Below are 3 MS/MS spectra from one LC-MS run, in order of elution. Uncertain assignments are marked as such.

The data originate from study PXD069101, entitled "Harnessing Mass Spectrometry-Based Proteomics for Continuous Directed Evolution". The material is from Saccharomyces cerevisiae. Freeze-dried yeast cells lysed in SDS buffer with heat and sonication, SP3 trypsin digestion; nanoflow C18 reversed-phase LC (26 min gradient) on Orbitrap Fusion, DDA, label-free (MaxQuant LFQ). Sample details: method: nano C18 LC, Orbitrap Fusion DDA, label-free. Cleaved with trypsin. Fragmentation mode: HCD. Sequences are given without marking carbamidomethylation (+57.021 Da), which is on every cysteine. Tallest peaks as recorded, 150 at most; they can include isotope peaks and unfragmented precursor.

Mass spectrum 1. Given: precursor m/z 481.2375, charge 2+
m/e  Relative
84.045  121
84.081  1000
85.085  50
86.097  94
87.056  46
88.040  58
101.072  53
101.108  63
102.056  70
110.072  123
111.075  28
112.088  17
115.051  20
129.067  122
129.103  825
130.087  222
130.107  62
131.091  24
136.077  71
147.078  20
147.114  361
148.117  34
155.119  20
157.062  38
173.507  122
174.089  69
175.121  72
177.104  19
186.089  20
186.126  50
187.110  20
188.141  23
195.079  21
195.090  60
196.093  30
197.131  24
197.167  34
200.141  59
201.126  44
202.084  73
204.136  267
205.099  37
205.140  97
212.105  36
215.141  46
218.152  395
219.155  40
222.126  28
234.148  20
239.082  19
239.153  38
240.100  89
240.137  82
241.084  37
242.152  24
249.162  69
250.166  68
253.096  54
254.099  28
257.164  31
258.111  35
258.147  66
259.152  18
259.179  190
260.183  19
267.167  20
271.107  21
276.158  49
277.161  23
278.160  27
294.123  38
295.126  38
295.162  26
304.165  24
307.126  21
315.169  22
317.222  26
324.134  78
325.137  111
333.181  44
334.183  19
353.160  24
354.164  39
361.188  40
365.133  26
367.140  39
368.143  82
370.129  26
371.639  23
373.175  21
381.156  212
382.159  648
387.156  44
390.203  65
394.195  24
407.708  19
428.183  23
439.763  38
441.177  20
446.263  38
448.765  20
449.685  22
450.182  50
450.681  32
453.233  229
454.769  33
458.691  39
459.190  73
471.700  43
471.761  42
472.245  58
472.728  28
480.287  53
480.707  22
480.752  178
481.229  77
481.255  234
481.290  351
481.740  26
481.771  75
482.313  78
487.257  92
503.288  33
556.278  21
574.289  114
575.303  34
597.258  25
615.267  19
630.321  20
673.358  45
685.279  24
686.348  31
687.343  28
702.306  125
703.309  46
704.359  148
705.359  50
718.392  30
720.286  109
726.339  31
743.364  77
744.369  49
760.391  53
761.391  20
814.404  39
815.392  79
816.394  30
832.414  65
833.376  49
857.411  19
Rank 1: EQSNLNEK (fairly confident, 90%)
Modifications: none
Fragment matches: y1 +K (147.114), y2 +E (276.158), y3 +N (390.203), y4 +L (503.288), y6 +SN (704.359), b2 +EQ (258.111), b4 +SN (459.190), y1-H2O (129.103), y1-NH3 (130.087), y2-H2O (258.147), y3-NH3 (373.175), y6-H2O (686.348), y6-NH3 (687.343), y7-NH3 (815.392), y7-H2O++ (407.708), b2-H2O (240.100), b2-NH3 (241.084), b4-H2O (441.177), a1 (102.056), p-NH3++ (472.728), imm(E-H2O) (84.045), imm(K-NH3) (84.081), imm(L/I) (86.097), imm(N) (87.056), imm(Q) (101.072), imm(K) (101.108), imm(K-NH3) isotope (85.085), y1-H2O isotope (130.107), y1-NH3 isotope (131.091), y1 isotope (148.117), y2-H2O isotope (259.152), y6 isotope (705.359), y7-NH3 isotope (816.394)
Another precursor seems to contribute: KQEELDAK (2+), giving y2 (218.152), b2 (257.164), y3 (333.181), y4 (446.263), b6 (743.364), b7 (814.404), y7 (832.414)

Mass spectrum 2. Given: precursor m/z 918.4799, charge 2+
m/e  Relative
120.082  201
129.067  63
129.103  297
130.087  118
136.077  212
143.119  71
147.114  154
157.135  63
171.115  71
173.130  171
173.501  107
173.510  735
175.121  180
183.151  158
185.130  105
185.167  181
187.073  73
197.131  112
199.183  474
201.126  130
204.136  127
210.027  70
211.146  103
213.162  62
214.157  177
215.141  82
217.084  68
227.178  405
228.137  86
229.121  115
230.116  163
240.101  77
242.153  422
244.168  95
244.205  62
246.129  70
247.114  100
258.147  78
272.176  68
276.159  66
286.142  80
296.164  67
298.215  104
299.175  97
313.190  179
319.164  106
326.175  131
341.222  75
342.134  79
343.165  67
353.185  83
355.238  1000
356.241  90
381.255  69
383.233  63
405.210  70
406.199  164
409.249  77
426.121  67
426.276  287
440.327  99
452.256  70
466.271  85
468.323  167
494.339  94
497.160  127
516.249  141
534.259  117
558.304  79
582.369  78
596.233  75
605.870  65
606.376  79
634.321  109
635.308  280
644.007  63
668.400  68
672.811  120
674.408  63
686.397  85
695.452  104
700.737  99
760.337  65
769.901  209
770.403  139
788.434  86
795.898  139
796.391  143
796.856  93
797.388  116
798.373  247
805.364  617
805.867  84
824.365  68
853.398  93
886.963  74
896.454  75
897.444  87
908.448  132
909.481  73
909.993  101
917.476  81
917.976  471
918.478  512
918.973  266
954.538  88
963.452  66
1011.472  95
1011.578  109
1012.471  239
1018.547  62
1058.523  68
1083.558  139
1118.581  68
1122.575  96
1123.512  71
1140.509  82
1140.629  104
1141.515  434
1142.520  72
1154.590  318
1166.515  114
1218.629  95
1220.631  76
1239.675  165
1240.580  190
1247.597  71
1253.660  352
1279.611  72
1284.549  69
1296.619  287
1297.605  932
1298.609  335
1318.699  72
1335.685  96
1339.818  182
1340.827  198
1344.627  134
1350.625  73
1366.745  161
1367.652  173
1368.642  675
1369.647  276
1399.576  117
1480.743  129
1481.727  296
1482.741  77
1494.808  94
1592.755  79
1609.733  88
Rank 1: no reliable match

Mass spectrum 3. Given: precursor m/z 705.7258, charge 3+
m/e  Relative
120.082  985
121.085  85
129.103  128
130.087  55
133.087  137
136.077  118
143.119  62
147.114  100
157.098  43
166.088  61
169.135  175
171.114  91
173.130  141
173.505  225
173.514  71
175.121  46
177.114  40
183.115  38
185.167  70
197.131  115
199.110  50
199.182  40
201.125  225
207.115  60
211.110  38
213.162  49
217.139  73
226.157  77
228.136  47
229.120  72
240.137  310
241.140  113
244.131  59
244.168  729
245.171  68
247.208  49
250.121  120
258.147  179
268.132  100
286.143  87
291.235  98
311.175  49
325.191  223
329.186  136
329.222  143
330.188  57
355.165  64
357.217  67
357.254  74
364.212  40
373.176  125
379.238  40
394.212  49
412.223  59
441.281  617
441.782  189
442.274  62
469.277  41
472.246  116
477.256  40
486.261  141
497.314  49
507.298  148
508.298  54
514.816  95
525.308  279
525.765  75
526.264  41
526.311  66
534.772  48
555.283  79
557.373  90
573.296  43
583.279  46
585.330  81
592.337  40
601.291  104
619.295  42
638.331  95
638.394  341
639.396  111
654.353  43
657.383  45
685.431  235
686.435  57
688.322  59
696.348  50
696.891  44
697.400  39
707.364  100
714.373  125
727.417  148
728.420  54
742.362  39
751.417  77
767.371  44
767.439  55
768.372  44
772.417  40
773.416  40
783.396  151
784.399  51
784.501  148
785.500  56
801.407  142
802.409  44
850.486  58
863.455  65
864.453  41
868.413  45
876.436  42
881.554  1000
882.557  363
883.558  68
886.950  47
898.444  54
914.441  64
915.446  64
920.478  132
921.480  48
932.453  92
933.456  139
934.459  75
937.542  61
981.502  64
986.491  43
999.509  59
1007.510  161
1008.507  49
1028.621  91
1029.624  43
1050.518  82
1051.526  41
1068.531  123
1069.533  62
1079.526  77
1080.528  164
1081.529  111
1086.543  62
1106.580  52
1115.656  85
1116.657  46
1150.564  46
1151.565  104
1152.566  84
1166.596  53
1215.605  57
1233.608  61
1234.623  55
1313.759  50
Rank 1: no peptide assigned